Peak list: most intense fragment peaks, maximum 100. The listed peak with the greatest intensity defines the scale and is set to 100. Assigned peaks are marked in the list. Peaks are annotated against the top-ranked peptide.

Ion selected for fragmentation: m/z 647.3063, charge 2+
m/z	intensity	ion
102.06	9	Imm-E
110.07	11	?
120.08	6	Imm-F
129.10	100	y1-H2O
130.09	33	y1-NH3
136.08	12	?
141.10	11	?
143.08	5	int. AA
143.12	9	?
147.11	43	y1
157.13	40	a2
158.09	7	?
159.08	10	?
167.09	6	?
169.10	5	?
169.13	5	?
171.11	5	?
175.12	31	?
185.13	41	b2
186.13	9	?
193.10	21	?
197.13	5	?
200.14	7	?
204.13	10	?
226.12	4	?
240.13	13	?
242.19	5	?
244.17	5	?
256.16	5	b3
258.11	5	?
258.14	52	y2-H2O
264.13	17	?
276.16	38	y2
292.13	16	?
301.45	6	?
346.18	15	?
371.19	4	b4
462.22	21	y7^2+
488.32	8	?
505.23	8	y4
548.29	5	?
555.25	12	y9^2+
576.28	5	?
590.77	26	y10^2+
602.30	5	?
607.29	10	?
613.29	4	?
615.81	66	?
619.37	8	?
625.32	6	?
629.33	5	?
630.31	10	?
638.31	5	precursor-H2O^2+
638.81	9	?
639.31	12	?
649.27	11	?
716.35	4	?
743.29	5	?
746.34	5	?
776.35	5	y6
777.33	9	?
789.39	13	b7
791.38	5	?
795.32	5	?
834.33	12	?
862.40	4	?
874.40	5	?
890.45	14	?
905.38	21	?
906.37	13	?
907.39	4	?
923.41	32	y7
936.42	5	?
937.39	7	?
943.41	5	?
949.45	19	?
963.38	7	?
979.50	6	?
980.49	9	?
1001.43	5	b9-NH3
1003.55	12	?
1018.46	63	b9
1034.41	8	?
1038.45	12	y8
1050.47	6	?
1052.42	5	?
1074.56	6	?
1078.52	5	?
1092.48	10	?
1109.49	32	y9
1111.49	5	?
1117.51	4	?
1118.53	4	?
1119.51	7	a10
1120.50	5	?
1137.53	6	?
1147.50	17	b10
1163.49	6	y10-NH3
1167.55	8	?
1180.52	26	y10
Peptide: IAADFRDNDEK
Match probability: 0.99
Mass error: -1.3 ppm
Order not fixed by the main ion series: R6-D7, N8-D9

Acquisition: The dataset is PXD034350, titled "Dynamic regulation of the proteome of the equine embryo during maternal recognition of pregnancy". The origin of the sample is Equus caballus. Conditions of this sample: material: embryo (conceptus). Protein digestion was performed with trypsin. Instrument: Q Exactive HF, HCD.